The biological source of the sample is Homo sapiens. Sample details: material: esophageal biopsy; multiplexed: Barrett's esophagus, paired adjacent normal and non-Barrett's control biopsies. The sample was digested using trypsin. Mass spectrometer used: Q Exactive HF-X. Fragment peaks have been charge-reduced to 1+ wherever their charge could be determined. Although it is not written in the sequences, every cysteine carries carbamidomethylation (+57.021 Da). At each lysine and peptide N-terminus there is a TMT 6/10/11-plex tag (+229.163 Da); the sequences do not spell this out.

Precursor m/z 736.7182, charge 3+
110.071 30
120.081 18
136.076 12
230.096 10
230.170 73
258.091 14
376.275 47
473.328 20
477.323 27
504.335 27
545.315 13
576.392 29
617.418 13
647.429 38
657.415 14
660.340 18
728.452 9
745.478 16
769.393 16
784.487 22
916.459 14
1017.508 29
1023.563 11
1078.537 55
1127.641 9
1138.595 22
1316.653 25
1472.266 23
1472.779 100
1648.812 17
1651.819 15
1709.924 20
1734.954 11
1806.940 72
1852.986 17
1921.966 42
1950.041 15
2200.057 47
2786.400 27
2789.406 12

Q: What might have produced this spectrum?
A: TYSTSFTPM(ox)YHAVTK (confidence 99%)

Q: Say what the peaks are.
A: tag ion 230.170, y1 376.275, y4 647.429, imm(H) 110.071, b7 1017.508, y3 576.392, y2 477.323, y5 784.487, imm(F) 120.081, b5 769.393, b6 916.459, imm(Y) 136.076, y8-CH4SO 1127.641

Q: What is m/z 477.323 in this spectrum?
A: m/z 477.323 is y2: the last 2 residues (TK), charge 1+.

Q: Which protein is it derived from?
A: Glutathione reductase, mitochondrial (GSR, P00390), residues 442 to 456.

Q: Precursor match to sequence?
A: The computed m/z is 736.7186; the error is therefore -0.5 ppm.